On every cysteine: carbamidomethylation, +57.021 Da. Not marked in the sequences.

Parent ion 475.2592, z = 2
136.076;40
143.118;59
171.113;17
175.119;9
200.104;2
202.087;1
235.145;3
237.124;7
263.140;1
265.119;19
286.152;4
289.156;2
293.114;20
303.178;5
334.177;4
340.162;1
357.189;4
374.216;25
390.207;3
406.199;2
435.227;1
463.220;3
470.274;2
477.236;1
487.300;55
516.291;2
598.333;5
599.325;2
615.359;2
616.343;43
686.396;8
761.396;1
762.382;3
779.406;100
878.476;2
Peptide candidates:
1. AVYEIAQR (99%)
PTMs: none
Elemental formula: C42H68N12O13
Explained intensity: 94%
Bond coverage: 7 of 7
Species: Vibrio cholerae
Observed mass: 948.504 Da
Peak assignments: [(136.076, "imm(Y)"), (143.118, "a2"), (171.113, "b2"), (175.119, "y1"), (200.104, "int. AQ"), (235.145, "int. VY-CO"), (263.140, "int. VY"), (265.119, "int. YE-CO"), (286.152, "y2-NH3"), (293.114, "int. YE"), (303.178, "y2"), (334.177, "b3"), (357.189, "y3-NH3"), (374.216, "y3"), (390.207, "y6++"), (406.199, "int. YEI"), (435.227, "a4"), (463.220, "b4"), (470.274, "y4-NH3"), (477.236, "int. YEIA"), (487.300, "y4"), (598.333, "y5-H2O"), (616.343, "y5"), (761.396, "y6-H2O"), (762.382, "y6-NH3"), (779.406, "y6"), (878.476, "y7")]

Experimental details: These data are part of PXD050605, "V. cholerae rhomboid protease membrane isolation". The sample was obtained from Vibrio cholerae O1 biovar El Tor str. N16961. Experimental condition: strain: N16961; material: membrane fraction; fraction: gel band 10. Digested with trypsin. Data acquired on Orbitrap Fusion Lumos.